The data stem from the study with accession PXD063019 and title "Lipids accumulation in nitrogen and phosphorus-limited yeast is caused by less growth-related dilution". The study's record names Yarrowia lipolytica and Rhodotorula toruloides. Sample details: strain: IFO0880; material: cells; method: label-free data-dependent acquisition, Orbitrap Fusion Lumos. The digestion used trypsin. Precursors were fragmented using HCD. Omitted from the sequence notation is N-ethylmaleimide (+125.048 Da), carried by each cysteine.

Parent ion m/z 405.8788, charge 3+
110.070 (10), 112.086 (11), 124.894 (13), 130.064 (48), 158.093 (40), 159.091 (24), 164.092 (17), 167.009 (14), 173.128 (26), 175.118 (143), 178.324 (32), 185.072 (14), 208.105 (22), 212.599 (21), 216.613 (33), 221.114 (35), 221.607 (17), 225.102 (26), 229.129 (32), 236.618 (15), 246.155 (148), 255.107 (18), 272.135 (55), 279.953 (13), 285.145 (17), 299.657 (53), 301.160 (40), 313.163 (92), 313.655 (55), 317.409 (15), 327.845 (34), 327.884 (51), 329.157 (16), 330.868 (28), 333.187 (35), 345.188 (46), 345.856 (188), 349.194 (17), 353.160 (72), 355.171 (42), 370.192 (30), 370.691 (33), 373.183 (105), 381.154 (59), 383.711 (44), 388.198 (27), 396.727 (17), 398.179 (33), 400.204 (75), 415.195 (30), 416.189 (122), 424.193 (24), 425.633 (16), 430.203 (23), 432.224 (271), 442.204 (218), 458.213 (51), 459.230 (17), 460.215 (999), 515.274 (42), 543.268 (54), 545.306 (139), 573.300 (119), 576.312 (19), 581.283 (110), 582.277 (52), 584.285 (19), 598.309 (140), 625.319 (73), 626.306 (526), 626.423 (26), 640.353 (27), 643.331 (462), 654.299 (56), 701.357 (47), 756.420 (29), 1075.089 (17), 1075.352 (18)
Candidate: RDTSIQT(-18.01)WAR - 0.90
Elemental formula: C52H82N18O16
Monoisotopic mass: 1214.6156 Da
Precursor error: -0.9 ppm
Measured neutral mass: 1214.615 Da
Labelled peaks: imm. R-NH3 112.086; y1-NH3 158.093; imm. W 159.091; y1 175.118; y3-NH3 2+ 208.105; b4-H2O 2+ 221.607; y2-NH3 229.129; y2 246.155; b2-NH3 255.107; b2 272.135; y5-H2O 2+ 313.163; y5-NH3 2+ 313.655; a3 345.188; b3-H2O 355.171; b3 373.183; int QT(-18.01)W 398.179; parent-NH3 3+ 400.204; a4 432.224; b4-H2O 442.204; b4 460.215; y4 515.274; a5 545.306; b5 573.300; y5-H2O 625.319; y5-NH3 626.306; y5 643.331; b6 701.357; y6 756.420